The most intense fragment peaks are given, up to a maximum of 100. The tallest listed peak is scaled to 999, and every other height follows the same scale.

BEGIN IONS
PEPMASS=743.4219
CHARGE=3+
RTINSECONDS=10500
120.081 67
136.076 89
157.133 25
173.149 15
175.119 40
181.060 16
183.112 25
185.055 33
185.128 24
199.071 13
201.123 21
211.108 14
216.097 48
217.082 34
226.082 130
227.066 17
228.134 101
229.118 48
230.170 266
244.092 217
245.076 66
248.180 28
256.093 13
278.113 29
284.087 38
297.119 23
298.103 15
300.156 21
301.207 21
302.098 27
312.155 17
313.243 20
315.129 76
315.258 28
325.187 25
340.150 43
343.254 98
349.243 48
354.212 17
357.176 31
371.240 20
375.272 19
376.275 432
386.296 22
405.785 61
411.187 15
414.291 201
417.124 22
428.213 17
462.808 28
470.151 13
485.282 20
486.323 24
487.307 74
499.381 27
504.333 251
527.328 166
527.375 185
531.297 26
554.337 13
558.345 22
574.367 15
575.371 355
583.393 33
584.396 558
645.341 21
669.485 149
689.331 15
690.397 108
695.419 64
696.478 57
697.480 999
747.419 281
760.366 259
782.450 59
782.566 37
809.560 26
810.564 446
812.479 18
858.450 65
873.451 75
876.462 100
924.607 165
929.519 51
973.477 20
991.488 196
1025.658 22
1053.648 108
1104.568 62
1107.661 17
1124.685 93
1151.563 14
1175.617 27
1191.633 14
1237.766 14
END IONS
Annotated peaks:
y1+: 376.28
y2+: 504.33
y3+: 575.37
y4+: 690.40
y5+: 747.42
y6+: 876.46
y7+: 991.49
y8+: 1104.57
y9+: 1175.62
b1+: 343.25
b2+: 414.29
b3+: 527.38
b4+: 584.40
b5+: 697.48
b6+: 810.56
b7+: 924.61
b8+: 1053.65
b9+: 1124.69
b10+: 1237.77
y2-H2O+: 486.32
y2-NH3+: 487.31
y3-NH3+: 558.35
y6-H2O+: 858.45
y7-H2O+: 973.48
b9-NH3+: 1107.66
a1+: 315.26
a2+: 386.30
a3+: 499.38
a5+: 669.49
a6+: 782.57
a8+: 1025.66
AI-CO internal: 157.13
AI internal: 185.13
LD-CO internal: 201.12
NE-CO internal: 216.10
DE-CO internal: 217.08
NE-H2O internal: 226.08
DE-H2O internal: 227.07
IN internal: 228.13
LD internal: 229.12
NE internal: 244.09
DE internal: 245.08
DEG-H2O internal: 284.09
NEA-H2O internal: 297.12
ALD internal: 300.16
DEG internal: 302.10
NEA internal: 315.13
INE internal: 357.18
DEGD internal: 417.12
INEA internal: 428.21
tag ion: 230.17
Top candidate: [+229.1629]-LAIGLINEALDEGDAQK[+229.1629] [0.99]
PTMs: a TMT 6/10/11-plex tag on the N-terminus and a TMT 6/10/11-plex tag on K17; Molecular formula: C92[13C]8H168N22[15N]2O32; Precursor mass error: -1.2 ppm; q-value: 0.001; Protein match: Ras GTPase-activating-like protein IQGAP1 (IQGAP1, P46940); Position in protein: 540-556; Taxon: Homo sapiens; Measured neutral mass: 2227.244 Da; Specificity: one end was not made by the enzyme; Order not fixed by the main ion series: none

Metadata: The sample is from Homo sapiens. Experimental condition: material: lung tissue; clinical group: never-smoker lung adenocarcinoma without EGFR or ALK alteration; extract: tryptic peptides, high-pH reversed-phase fraction, global proteome; fraction: 24. Digestion: trypsin. Peptides were fragmented with HCD and the spectra were recorded on Q Exactive.